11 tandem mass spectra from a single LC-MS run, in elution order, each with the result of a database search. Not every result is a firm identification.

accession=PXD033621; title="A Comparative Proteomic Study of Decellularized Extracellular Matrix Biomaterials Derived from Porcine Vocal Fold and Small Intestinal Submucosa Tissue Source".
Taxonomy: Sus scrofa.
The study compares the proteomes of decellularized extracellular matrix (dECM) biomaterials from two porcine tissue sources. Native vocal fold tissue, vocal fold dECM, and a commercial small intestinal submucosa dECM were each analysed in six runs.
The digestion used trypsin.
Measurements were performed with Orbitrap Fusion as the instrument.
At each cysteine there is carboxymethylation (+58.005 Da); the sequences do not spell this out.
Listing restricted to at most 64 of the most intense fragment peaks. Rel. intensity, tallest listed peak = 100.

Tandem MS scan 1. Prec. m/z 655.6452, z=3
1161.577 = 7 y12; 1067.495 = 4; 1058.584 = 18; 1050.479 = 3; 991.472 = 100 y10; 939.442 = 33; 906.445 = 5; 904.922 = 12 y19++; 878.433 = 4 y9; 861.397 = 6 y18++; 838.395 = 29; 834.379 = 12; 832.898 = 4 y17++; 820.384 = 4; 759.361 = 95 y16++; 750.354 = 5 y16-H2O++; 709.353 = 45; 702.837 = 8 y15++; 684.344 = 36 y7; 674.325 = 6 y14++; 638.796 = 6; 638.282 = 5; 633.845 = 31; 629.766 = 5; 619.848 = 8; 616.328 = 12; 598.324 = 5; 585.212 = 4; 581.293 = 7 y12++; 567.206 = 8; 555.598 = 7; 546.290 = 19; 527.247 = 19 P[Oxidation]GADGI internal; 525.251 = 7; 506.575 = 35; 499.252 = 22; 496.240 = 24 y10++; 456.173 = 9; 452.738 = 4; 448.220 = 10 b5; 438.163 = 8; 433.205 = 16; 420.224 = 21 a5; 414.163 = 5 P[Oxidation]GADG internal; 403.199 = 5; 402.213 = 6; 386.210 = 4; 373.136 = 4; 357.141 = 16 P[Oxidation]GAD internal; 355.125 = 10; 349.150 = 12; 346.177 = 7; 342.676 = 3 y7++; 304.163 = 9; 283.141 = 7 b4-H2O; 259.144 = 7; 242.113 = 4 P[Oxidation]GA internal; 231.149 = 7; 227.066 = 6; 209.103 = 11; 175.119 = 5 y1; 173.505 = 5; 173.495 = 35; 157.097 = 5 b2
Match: GVSGFP[Oxidation]GADGIP[Oxidation]GHP[Oxidation]GQGGPR (weak); or GVSGFP[Oxidation]GADGIP[Oxidation]GHPGQGGP[Oxidation]R (very weak)

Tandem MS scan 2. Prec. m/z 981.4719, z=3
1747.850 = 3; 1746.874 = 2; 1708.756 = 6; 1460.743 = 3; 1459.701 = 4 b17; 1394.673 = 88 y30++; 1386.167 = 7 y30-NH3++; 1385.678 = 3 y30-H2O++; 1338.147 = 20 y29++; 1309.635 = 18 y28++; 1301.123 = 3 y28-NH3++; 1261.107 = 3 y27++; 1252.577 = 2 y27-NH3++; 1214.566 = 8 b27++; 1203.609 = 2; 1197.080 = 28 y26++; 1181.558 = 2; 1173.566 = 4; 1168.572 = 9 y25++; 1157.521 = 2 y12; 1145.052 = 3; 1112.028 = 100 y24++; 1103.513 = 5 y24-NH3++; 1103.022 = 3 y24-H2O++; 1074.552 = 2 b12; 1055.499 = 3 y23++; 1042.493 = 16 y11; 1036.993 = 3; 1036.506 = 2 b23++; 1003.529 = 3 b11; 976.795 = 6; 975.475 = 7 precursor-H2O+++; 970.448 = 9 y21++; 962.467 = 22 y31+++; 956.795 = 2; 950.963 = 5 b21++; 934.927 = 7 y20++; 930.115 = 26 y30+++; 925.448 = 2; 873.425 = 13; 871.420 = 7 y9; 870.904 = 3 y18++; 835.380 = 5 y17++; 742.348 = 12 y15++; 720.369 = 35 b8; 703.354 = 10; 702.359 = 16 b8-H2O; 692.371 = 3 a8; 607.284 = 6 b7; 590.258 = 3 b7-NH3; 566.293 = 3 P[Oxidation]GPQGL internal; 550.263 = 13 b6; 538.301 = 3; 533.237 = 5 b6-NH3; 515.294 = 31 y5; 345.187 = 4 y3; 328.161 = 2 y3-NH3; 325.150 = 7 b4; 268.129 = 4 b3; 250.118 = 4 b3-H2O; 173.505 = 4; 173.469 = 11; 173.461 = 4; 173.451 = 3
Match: GPP[Oxidation]GPQGLP[Oxidation]GLAGAAGEP[Oxidation]GRDGNPGSDGLP[Oxidation]GR (moderate)

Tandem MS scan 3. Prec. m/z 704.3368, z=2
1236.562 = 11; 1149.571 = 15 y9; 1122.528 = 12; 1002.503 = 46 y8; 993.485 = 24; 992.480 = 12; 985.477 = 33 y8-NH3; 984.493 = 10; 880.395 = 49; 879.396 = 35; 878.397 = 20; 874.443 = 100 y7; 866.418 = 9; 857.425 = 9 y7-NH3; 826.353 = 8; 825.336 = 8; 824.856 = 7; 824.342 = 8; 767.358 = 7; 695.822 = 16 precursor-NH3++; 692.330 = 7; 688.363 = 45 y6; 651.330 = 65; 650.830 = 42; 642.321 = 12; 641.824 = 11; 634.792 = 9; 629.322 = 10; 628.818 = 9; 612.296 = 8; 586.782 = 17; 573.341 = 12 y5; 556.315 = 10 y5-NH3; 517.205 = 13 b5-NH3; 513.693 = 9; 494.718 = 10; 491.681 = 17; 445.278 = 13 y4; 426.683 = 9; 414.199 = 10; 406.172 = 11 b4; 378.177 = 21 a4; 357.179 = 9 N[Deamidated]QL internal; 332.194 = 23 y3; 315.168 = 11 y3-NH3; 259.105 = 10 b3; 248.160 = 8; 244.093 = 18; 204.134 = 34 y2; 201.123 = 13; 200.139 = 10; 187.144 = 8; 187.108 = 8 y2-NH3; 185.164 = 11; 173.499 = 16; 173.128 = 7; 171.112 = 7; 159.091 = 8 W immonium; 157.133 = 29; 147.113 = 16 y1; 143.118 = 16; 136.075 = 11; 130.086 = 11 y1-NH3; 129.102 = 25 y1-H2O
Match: GSNFQWN[Deamidated]QLQGK (very strong)

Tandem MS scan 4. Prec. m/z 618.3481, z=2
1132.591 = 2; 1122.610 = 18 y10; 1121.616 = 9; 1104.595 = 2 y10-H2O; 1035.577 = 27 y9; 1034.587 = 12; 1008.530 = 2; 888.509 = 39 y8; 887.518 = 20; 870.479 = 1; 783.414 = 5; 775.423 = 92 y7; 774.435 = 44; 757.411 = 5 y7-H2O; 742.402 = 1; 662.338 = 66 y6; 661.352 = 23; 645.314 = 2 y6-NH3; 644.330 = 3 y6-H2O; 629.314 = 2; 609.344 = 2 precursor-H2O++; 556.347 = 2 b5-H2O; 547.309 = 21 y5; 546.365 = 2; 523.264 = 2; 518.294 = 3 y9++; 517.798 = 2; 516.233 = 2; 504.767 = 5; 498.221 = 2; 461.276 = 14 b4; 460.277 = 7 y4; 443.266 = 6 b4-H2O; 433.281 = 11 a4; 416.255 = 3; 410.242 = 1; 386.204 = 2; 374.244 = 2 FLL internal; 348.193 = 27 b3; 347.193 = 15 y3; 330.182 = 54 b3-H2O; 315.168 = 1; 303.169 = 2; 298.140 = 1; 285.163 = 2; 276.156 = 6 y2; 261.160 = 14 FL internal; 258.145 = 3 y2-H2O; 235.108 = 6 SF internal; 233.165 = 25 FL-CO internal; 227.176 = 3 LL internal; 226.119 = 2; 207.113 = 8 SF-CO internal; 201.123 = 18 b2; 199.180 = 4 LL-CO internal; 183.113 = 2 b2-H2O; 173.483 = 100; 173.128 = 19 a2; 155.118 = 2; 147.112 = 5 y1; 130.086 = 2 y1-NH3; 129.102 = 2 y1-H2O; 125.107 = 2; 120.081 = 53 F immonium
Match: LSFLLN[Deamidated]SIAEK (very strong)

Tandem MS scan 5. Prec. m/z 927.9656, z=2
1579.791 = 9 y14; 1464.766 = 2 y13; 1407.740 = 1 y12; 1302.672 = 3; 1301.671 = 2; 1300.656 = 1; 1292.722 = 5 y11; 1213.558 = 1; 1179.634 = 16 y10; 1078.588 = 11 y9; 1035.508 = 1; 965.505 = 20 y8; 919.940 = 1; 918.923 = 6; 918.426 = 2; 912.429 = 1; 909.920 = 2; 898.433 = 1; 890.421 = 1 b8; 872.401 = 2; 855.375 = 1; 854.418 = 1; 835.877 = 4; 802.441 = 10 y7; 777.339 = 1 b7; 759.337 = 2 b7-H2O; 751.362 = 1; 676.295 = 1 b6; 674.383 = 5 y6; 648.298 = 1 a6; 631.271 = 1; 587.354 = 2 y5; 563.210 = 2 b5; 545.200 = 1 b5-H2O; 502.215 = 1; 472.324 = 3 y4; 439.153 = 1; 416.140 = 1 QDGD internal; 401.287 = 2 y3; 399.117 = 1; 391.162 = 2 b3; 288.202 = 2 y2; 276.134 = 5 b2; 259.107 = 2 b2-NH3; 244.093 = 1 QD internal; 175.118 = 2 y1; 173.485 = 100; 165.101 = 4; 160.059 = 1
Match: FQDGDLTLYQSN[Deamidated]AILR (very strong)

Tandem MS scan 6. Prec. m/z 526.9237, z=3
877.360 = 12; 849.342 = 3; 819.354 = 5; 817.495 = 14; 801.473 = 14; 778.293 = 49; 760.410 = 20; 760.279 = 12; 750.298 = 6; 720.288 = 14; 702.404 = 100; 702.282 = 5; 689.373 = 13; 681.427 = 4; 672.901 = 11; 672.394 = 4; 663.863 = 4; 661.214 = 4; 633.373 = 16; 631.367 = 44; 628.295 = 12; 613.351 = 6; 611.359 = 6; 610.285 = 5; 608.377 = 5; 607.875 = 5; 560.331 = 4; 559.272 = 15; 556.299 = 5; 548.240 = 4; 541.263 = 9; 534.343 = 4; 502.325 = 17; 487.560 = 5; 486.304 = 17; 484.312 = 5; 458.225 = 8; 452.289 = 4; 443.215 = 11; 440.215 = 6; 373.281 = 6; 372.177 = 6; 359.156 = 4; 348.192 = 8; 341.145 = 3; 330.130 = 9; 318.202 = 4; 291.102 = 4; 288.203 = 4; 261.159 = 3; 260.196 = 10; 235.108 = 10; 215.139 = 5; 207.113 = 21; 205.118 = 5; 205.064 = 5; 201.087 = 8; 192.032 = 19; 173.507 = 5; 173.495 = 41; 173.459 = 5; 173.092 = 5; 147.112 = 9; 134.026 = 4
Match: no confident match

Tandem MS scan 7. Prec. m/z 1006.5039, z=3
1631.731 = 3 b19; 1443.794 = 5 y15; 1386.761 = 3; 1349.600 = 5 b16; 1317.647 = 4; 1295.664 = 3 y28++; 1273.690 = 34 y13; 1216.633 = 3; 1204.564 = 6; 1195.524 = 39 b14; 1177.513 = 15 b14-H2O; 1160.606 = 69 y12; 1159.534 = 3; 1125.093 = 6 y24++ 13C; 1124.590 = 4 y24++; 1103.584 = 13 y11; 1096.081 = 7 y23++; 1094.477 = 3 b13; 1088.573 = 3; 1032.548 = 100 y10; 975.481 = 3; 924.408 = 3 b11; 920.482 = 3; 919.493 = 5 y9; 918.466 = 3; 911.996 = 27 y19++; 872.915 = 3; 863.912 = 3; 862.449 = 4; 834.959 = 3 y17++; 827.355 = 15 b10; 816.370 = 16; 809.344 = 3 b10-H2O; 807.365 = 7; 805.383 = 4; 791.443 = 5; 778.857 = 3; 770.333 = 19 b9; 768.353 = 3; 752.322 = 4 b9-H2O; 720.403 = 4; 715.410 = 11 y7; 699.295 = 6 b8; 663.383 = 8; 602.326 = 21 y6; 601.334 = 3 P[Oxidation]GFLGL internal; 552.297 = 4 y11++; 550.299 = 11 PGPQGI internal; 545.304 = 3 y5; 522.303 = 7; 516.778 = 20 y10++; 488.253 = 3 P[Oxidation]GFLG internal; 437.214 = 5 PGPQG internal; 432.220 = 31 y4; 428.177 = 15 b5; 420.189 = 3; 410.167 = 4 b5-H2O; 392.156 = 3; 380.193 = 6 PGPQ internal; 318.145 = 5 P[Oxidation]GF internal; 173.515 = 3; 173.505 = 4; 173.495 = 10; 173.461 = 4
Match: GPSGEP[Oxidation]GTAGPP[Oxidation]GTPGPQGILGAP[Oxidation]GFLGLP[Oxidation]GSR (moderate)

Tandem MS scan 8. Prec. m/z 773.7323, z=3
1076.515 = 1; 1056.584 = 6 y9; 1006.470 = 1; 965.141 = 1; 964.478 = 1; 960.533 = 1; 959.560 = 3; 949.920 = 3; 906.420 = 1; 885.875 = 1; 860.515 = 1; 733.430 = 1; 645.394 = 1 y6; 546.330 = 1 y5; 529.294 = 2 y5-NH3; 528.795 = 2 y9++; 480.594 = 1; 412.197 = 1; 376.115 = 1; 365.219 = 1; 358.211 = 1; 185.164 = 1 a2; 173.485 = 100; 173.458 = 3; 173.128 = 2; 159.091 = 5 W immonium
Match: IVGGTDSFLGEWPWQVSLQAK selected as M+1 (weak)

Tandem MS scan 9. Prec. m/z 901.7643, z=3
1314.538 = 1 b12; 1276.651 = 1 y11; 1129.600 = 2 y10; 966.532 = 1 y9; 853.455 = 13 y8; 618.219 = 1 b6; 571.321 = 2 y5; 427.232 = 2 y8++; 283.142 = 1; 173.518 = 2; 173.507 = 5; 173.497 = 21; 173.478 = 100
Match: CLGN[Deamidated]GNPPPEEFLFYLPGQPEGIR (moderate); or CLGNGN[Deamidated]PPPEEFLFYLPGQPEGIR (very weak)

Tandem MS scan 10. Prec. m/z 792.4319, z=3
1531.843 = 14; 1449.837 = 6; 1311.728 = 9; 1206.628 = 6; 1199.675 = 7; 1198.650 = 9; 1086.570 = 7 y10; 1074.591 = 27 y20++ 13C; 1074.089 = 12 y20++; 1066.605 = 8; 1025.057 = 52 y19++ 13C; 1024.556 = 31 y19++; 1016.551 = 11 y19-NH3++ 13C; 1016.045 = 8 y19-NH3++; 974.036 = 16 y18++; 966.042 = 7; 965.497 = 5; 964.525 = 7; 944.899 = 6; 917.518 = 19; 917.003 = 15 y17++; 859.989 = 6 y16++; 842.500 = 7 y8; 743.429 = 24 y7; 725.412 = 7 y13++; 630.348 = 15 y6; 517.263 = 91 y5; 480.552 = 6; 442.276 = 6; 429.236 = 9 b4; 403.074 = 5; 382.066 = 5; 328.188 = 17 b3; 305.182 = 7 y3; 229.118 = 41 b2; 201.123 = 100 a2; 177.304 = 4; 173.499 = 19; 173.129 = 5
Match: DIVTNNGVIHLIDQ[Deamidated]VLIPDSAK (strong); or DIVTNN[Deamidated]GVIHLIDQVLIPDSAK (very weak)

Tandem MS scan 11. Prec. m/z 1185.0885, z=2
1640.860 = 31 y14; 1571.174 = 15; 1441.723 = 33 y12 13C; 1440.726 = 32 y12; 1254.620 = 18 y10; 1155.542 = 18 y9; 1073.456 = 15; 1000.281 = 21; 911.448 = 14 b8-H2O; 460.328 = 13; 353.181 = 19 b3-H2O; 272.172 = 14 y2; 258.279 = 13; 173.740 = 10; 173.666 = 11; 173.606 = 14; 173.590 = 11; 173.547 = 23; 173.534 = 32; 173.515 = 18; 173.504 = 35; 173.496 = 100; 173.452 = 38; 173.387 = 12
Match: EQLETQTVSVVCLLN[Deamidated]SFFPR (moderate)